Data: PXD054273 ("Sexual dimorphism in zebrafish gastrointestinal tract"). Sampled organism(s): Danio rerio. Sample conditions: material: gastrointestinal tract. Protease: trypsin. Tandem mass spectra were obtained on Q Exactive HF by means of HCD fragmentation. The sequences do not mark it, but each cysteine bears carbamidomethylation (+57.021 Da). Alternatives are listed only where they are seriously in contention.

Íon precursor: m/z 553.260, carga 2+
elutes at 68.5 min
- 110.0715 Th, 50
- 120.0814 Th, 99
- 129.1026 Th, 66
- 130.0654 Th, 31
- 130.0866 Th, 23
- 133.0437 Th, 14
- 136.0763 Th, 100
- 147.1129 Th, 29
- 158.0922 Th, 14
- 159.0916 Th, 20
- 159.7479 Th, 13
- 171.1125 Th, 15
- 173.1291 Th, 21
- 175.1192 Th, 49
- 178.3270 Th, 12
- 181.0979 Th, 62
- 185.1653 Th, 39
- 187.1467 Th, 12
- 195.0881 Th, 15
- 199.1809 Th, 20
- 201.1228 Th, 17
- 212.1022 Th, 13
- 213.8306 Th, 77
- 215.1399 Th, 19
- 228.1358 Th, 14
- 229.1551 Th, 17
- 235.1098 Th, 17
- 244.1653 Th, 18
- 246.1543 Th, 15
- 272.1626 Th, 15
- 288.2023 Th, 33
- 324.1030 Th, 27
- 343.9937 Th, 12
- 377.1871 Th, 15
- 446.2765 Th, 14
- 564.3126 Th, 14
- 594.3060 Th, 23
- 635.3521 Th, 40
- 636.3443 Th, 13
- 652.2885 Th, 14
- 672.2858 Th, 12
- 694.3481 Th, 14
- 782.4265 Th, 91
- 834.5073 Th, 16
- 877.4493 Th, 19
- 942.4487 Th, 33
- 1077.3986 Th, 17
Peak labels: 175.12 [y1], 288.20 [y2], 564.31 [y4], 635.35 [y5], 782.43 [y6], 942.45 [y7], 324.10 [b2], 158.09 [y1-NH3], 120.08 [F immonium], 133.04 [C(cam) immonium], 136.08 [Y immonium]
Rank 1: YCFAFELR, 0.99
PTMs: only the fixed ones; Matched intensity: 39%; Bond coverage: 6 of 7; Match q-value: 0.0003; Protein: Carboxypeptidase A2 (Pancreatic) (cpa2, Q6DHB8); Residues: 380-387; Taxon: Danio rerio; Order not fixed by the main ion series: F5-E6